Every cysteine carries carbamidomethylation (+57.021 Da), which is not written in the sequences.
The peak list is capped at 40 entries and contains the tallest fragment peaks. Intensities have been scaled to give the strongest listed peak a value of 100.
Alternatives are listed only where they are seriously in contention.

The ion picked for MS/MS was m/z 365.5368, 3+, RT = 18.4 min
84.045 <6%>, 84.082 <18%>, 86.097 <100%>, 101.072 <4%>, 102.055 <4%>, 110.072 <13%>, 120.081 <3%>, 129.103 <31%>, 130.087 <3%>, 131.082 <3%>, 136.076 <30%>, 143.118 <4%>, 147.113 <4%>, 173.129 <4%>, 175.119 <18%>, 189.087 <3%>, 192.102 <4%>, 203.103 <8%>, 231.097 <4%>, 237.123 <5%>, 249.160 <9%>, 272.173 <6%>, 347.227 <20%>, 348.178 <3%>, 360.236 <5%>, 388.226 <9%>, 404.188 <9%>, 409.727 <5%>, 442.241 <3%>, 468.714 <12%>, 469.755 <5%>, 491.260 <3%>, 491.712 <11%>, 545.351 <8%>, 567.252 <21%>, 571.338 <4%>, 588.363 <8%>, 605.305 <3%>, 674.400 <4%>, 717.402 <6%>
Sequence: IYTEGK(carb)GKR [weak, 55%] / (carb)-IYTEGKGKR [very weak, 15%]
The doubt is over which residue is modified.
Precursor neutral mass: 1093.589 Da
Ions assigned for the first candidate: 175.119 y1, 360.236 y3, 588.363 y5, 717.402 y6, 409.727 y7(2+), 491.260 y8(2+), 571.338 y5-17, 249.160 a2, 203.103 internal TE-28, 231.097 internal TE, 84.045 immonium E-18, 84.082 immonium K-17, 86.097 immonium L/I, 102.055 immonium E, 136.076 immonium Y

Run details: Derived from Burkholderia sp. H5.7(2011). Enzyme: trypsin. Measured on Q Exactive.